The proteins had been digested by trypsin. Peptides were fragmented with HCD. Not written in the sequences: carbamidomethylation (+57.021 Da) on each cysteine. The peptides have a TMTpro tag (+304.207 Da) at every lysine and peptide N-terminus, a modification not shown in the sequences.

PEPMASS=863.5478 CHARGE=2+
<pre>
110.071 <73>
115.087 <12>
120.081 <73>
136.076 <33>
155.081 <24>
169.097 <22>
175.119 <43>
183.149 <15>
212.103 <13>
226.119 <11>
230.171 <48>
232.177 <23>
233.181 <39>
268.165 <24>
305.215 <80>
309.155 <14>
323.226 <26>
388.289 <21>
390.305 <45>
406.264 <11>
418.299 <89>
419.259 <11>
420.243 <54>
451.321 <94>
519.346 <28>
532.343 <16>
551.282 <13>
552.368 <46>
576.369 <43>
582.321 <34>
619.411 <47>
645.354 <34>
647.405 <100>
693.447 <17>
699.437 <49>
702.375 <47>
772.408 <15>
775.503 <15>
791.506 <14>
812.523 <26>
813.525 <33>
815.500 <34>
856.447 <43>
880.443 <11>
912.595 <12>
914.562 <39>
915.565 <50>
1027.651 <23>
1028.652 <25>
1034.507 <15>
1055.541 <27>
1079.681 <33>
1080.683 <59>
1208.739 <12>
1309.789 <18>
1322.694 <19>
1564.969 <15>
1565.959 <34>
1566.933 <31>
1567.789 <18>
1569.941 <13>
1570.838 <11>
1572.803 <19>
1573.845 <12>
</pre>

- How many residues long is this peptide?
  11 residues in total.

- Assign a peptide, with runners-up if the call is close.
  ITGAPAVIFTK [fairly high, 90%]

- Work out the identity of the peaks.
  451.321: y1
552.368: y2
699.437: y3
812.523: y4
1079.681: y7
418.299: b1
519.346: b2
576.369: b3
647.405: b4
815.500: b6
914.562: b7
1027.651: b8
390.305: a1
619.411: a4
226.119: GAP internal
268.165: PAV internal
120.081: immonium F
305.215: cleaved tag
1028.652: b8 M+1

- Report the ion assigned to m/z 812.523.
  What appears at m/z 812.523 is y4, namely the last 4 residues (IFTK), charge 1+.

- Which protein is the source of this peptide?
  Intermembrane lipid transfer protein VPS13B (VPS13B, Q7Z7G8), residues 1697 to 1707.